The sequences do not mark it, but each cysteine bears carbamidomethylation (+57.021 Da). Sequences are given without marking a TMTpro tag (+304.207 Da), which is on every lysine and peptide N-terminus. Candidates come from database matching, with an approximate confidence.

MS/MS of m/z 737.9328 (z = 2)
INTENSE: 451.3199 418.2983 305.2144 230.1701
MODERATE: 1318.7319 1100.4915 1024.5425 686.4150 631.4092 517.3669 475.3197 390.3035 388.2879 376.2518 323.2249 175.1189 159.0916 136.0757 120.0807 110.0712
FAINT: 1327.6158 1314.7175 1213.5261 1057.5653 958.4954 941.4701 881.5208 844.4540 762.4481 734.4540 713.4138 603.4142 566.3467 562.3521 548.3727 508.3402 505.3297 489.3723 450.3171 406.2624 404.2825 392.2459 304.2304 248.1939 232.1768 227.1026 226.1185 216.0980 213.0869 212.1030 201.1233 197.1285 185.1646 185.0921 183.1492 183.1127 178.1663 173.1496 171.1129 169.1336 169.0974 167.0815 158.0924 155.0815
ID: LVNMFDK (prob. 0.99)
Modified residues: only the fixed ones | Precursor error: -0.0 ppm | Share of listed intensity explained: 45% | Bond coverage: 6 of 6 | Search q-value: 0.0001 | Protein match: Chaperone Ric-8A (Ric8a, Q3TIR3) | Organism: Mus musculus | Observed mass: 1473.851 Da | Stretches of unproven order: none
Annotation:
451.3199: y1
418.2983: b1
305.2144: intact tag
120.0807: imm. F
390.3035: a1
631.4092: b3
517.3669: b2
1024.5425: b6
713.4138: y3
762.4481: b4
958.4954: y5
566.3467: y2
1057.5653: y6
844.4540: y4
734.4540: a4
941.4701: y5-NH3
603.4142: a3
489.3723: a2

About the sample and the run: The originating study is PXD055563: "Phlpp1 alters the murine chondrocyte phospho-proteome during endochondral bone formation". Species of origin: Mus musculus. The sample: material: chondrocytes; extract: total protein (unenriched); fraction: 08. The digestion used trypsin. The instrument in this experiment was Orbitrap Fusion Lumos.